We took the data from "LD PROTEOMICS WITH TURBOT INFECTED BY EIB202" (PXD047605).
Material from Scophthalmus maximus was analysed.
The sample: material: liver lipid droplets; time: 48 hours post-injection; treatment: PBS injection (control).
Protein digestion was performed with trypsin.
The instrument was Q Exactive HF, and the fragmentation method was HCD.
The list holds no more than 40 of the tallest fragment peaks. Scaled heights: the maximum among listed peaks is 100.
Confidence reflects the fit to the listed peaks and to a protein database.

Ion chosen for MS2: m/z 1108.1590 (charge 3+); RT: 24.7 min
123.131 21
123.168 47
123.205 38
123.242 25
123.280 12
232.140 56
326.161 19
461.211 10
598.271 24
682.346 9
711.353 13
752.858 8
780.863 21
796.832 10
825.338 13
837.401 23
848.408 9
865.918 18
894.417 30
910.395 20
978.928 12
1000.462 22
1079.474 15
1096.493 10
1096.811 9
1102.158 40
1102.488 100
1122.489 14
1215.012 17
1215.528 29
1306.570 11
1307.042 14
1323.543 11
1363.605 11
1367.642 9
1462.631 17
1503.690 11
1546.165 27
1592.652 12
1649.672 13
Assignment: [Carbamidomethyl]-WRPGQPDAWTNHGLGPGDEDC[Carbamidomethyl]AHLHNDGR (confidence 40%) or another sequence or form (confidence 60%)
Observed mass: 3321.455 Da
Assignments: 232.140 -> y2, 461.211 -> y4, 598.271 -> y5, 711.353 -> y6, 848.408 -> y7, 1079.474 -> y9, 1323.543 -> y11, 1592.652 -> y14, 796.832 -> y14++, 1649.672 -> y15, 825.338 -> y15++, 910.395 -> y17++, 978.928 -> y18++, 1215.012 -> y22++, 682.346 -> b5, 894.417 -> b7, 1503.690 -> b12, 780.863 -> b13++, 837.401 -> b14++, 865.918 -> b15++, 1000.462 -> b18++, 1122.489 -> b20++, 1306.570 -> b23++, 1546.165 -> b27++, 1102.158 -> precursor-H2O+++, 1102.488 -> precursor-NH3+++